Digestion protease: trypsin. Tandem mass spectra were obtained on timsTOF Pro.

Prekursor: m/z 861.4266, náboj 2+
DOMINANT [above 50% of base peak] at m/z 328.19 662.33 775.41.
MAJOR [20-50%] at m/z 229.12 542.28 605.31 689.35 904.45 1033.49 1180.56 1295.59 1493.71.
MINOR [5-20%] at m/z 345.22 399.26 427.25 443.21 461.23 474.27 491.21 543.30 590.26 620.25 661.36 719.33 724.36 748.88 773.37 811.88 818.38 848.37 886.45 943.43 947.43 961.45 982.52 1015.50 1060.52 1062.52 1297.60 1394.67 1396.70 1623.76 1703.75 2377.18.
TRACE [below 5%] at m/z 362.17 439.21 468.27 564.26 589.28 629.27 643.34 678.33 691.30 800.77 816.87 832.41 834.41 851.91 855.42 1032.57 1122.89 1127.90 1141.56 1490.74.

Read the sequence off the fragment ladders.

The neutral mass is 1720.839 Da for the 2+ precursor at m/z 861.4266.

y ladder from the C-terminus, baseline water + proton = 19.018:
y 345.22: +326.20 = a stretch of undetermined residues
y 474.27: +129.05 = E
y 605.31: +131.04 = M
y 662.33: +57.02 = G
y 775.41: +113.08 = L/I
y 904.45: +129.04 = E
y 1033.49: +129.04 = E
y 1180.56: +147.07 = F
y 1295.59: +115.03 = D
y 1394.67: +99.08 = V
How far from the last y ion to MH+? 327.18 = a stretch of undetermined residues

With a proton (1.007) as the starting point, the b ladder from the N-terminus reads:
b2 229.12: +228.11 = possibly D + L/I, or E + V, or M + P
b3 328.19: +99.07 = V
b4 427.25: +99.06 = V
b5 542.28: +115.03 = D
b6 689.35: +147.07 = F
b7 818.38: +129.03 = E
b8 947.43: +129.05 = E
b9 1060.52: +113.09 = L/I

From these steps alone: (228.11 Da)VVDFEELGME(326.20 Da). Read L as L or I.

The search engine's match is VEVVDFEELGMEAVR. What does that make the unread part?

- VE: calculated 228.111, observed 228.11
- AVR: calculated 326.207, observed 326.20
The whole peptide comes to 1720.834 Da, against 1720.839 measured.

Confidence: 99%
Interpreted peaks:
662.33  y6
328.19  b3
775.41  y7
1033.49  y9
904.45  y8
1493.71  y13
542.28  b5
1295.59  y11
229.12  b2
1180.56  y10
689.35  b6
605.31  y5
947.43  b8
427.25  b4
474.27  y4
818.38  b7
1394.67  y12
345.22  y3
443.21  internal-EVVD
886.45  y8-H2O
1060.52  b9
811.88  y14++
491.21  internal-VDFE
1015.50  y9-H2O
399.26  a4
461.23  internal-VVDF
362.17  internal-VDF